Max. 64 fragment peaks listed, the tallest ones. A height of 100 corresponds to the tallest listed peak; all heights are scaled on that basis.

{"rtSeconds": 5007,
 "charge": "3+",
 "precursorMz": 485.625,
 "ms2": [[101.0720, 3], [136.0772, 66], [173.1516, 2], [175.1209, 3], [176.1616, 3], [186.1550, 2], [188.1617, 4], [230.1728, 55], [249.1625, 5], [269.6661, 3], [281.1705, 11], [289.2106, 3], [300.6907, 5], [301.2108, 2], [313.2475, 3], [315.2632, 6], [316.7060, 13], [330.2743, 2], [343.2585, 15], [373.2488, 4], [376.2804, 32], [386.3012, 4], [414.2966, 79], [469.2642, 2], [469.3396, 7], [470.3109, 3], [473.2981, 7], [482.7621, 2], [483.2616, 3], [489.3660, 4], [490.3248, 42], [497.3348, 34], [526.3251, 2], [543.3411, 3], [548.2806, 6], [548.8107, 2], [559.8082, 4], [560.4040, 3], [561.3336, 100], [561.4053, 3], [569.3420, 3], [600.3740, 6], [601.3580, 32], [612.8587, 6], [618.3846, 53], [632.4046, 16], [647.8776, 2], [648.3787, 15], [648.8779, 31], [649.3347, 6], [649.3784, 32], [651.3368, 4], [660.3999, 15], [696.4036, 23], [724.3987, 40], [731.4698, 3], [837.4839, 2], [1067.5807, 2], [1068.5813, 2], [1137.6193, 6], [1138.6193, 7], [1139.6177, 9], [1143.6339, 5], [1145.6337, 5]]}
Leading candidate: (tmt)-LAM(ox)YIQNK(tmt)
Confidence: 99%
Competing matches: none
Modifications: a TMT 6/10/11-plex tag on the N-terminus, oxidation on M3 and a TMT 6/10/11-plex tag on K8 | Chemical formula: C60[13C]8H113N13[15N]2O17S | Calculated monoisotopic mass: 1453.8369 Da | Matched intensity: 70% | Bond coverage: 7 of 7 | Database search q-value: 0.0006 | Taxon: Desulfitobacterium hafniense | Neutral mass: 1453.853 Da | Residues whose order the peaks leave open: none
Peak assignments:
* 101.0720 = imm Q
* 136.0772 = imm Y
* 230.1728 = intact tag
* 315.2632 = a1
* 343.2585 = b1
* 376.2804 = y1
* 386.3012 = a2
* 414.2966 = b2
* 473.2981 = y2-NH3
* 490.3248 = y2
* 497.3348 = b3-CH4SO
* 561.3336 = b3
* 600.3740 = y3-H2O
* 601.3580 = y3-NH3
* 618.3846 = y3
* 660.3999 = b4-CH4SO
* 696.4036 = a4
* 724.3987 = b4
* 731.4698 = y4
* 837.4839 = b5

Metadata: Species of origin: Desulfitobacterium hafniense DCB-2. Experimental condition: strain: DCB-2; material: cells; extract: OFF-Gel peptide fraction; fraction: 12. Proteins were cut into peptides with trypsin. Acquisition: HCD on Orbitrap Fusion Lumos.